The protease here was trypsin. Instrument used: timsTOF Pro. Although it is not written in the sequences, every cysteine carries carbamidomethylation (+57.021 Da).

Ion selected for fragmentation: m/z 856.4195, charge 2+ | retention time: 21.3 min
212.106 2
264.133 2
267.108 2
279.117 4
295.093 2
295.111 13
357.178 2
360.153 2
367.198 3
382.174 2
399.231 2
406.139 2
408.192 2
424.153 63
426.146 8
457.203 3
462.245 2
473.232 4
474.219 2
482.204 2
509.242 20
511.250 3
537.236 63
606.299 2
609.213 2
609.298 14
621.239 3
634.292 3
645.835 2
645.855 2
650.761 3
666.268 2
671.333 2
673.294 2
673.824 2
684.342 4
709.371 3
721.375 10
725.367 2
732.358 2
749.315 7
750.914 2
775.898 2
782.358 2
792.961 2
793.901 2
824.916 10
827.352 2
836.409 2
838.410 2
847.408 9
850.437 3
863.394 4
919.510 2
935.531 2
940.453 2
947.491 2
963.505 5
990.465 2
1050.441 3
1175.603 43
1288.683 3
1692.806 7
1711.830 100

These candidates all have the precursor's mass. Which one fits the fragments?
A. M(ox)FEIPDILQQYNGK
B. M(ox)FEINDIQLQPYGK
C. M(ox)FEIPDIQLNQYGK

Answer: C

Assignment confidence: 99%
Matched peaks:
1711.830: precursor+
537.236: b4+
424.153: b3+
1175.603: y10+
509.242: a4+
609.298: y5+
295.111: b2+
847.408: precursor-H2O++
749.315: b6+
709.371: y12++
850.437: y7+
634.292: b5+
367.198: y3+
1288.683: y11+
360.153: b3-CH4SO+
406.139: b3-H2O+
990.465: b8+
357.178: int(DIQ)
606.299: a5+